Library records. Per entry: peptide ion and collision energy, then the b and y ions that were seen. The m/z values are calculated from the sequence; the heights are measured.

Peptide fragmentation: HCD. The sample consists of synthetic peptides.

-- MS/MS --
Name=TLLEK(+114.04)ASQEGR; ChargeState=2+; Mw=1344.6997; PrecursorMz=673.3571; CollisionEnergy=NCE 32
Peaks
mz: 175.12, I: 5, ann: y1; mz: 215.14, I: 77, ann: b2; mz: 232.14, I: 19, ann: y2; mz: 328.22, I: 16, ann: b3; mz: 361.18, I: 13, ann: y3;
mz: 445.23, I: 19, ann: y7²⁺; mz: 457.27, I: 7, ann: b4; mz: 489.24, I: 14, ann: y4; mz: 509.75, I: 12, ann: y8²⁺; mz: 557.79, I: 2, ann: b9²⁺;
mz: 566.29, I: 43, ann: y9²⁺; mz: 576.27, I: 59, ann: y5; mz: 622.83, I: 5, ann: y10²⁺; mz: 647.31, I: 100, ann: y6; mz: 699.40, I: 5, ann: b5;
mz: 770.44, I: 4, ann: b6; mz: 889.45, I: 65, ann: y7; mz: 1018.49, I: 74, ann: y8; mz: 1114.57, I: 4, ann: b9; mz: 1131.58, I: 62, ann: y9;
mz: 1244.66, I: 1, ann: y10

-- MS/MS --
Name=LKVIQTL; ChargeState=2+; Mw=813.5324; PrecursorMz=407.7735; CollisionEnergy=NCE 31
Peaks
mz: 132.10, I: 100, ann: y1; mz: 233.15, I: 65, ann: y2; mz: 242.19, I: 52, ann: b2; mz: 291.70, I: 5, ann: b5²⁺; mz: 341.25, I: 56, ann: b3;
mz: 361.21, I: 7, ann: y3; mz: 454.34, I: 21, ann: b4; mz: 582.40, I: 12, ann: b5; mz: 683.45, I: 18, ann: b6; mz: 701.46, I: 12, ann: y6

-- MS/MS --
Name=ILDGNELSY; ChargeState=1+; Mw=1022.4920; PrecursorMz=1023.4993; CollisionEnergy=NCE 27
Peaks
mz: 182.08, I: 2, ann: y1; mz: 227.18, I: 12, ann: b2; mz: 269.11, I: 6, ann: y2; mz: 342.20, I: 11, ann: b3; mz: 382.20, I: 3, ann: y3;
mz: 399.22, I: 4, ann: b4; mz: 513.27, I: 19, ann: b5; mz: 625.28, I: 63, ann: y5; mz: 642.31, I: 100, ann: b6; mz: 682.30, I: 2, ann: y6;
mz: 755.39, I: 26, ann: b7; mz: 842.43, I: 10, ann: b8; mz: 910.42, I: 3, ann: y8

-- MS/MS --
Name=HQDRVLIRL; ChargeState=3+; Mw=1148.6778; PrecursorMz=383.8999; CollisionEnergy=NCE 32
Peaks
mz: 132.10, I: 6, ann: y1; mz: 266.12, I: 12, ann: b2; mz: 269.13, I: 20, ann: b4²⁺; mz: 288.20, I: 18, ann: y2; mz: 318.66, I: 6, ann: b5²⁺;
mz: 375.21, I: 16, ann: b6²⁺; mz: 381.15, I: 10, ann: b3; mz: 385.27, I: 27, ann: y6²⁺; mz: 401.29, I: 37, ann: y3; mz: 431.75, I: 4, ann: b7²⁺;
mz: 442.79, I: 22, ann: y7²⁺; mz: 506.82, I: 100, ann: y8²⁺; mz: 514.37, I: 33, ann: y4; mz: 613.44, I: 16, ann: y5; mz: 749.41, I: 4, ann: b6

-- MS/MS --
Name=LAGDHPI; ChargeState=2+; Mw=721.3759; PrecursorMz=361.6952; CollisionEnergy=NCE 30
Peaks
mz: 185.13, I: 21, ann: b2; mz: 229.15, I: 43, ann: y2; mz: 305.15, I: 2, ann: y6²⁺; mz: 366.21, I: 13, ann: y3; mz: 481.24, I: 3, ann: y4;
mz: 494.24, I: 3, ann: b5; mz: 538.26, I: 64, ann: y5; mz: 591.29, I: 7, ann: b6; mz: 609.30, I: 100, ann: y6